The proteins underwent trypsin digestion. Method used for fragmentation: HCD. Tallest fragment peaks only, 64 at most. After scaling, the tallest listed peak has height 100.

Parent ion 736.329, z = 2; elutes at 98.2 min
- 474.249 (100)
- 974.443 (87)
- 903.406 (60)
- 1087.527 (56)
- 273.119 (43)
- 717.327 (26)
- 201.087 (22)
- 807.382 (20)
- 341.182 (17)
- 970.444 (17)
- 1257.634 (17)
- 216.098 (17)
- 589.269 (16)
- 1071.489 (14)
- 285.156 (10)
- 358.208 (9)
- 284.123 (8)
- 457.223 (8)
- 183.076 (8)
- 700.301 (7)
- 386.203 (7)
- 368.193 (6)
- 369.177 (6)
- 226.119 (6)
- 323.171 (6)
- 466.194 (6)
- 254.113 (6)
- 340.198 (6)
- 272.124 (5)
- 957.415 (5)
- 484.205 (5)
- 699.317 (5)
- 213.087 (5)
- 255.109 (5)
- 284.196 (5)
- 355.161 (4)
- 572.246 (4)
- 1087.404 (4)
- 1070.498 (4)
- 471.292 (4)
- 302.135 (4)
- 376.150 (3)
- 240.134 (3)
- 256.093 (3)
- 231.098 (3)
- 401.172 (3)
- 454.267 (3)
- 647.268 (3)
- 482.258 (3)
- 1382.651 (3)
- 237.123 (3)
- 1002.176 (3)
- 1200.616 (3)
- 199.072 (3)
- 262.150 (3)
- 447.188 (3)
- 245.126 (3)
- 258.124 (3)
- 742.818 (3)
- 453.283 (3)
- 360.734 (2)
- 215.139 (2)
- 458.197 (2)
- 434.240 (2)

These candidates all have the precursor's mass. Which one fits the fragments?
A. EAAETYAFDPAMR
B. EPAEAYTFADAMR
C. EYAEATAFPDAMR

EAAETYAFDPAMR, listed as A.

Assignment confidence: 0.99
Ions assigned:
474.25 y4
807.38 y7
970.44 y8
1071.49 y9
201.09 b2
272.12 b3
457.22 y4-NH3
572.25 y5-NH3
183.08 b2-H2O
254.11 b3-H2O
484.21 b5-H2O
647.27 b6-H2O
284.12 DPA internal
302.14 AET internal
Likely interfering peptide: TNGLLAWQNGNER, charge 2, m/z 736.86; its peaks: b2 216.10, b3 273.12, b4 386.20, y5 589.27, y6 717.33, y7 903.41, y8 974.44, y9 1087.53, y10 1200.62, y11 1257.63